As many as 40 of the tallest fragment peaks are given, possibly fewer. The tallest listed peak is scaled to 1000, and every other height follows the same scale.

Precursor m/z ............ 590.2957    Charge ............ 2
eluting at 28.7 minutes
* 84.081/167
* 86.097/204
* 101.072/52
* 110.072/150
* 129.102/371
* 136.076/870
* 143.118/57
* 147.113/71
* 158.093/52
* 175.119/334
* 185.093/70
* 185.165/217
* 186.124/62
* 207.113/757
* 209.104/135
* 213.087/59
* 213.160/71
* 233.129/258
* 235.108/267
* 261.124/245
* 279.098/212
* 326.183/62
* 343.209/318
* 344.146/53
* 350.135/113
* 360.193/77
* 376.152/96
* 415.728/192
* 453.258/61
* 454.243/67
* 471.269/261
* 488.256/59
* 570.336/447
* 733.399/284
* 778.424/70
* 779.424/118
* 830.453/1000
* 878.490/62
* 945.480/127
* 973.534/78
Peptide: AYDPYVQPAR
Match probability: 99%
Other possibilities: none
Modified residues: none; Formula: C54H78N14O16; Mass error: +4.1 ppm; Explained intensity: 76%; Observed mass: 1178.577 Da; Order not shown by the fragments: A1-Y2, P8-A9
Fragment ions: {"imm. Q": 101.072, "imm. Y": 136.076, "y1-NH3": 158.093, "y1": 175.119, "internal DP-CO": 185.093, "a2": 207.113, "internal DP": 213.087, "internal PY-CO": 233.129, "b2": 235.108, "internal PY": 261.124, "internal YD": 279.098, "y3-NH3": 326.183, "y3": 343.209, "b3": 350.135, "internal PYV": 360.193, "internal YDP": 376.152, "y7 2+": 415.728, "y4-H2O": 453.258, "y4-NH3": 454.243, "y4": 471.269, "y5": 570.336, "y6": 733.399, "y7": 830.453, "y8": 945.480}

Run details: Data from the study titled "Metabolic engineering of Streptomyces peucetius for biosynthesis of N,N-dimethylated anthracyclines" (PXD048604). The biological material was derived from Streptomyces peucetius subsp. caesius. Digestion was done with trypsin. Instrument: Q Exactive HF, HCD.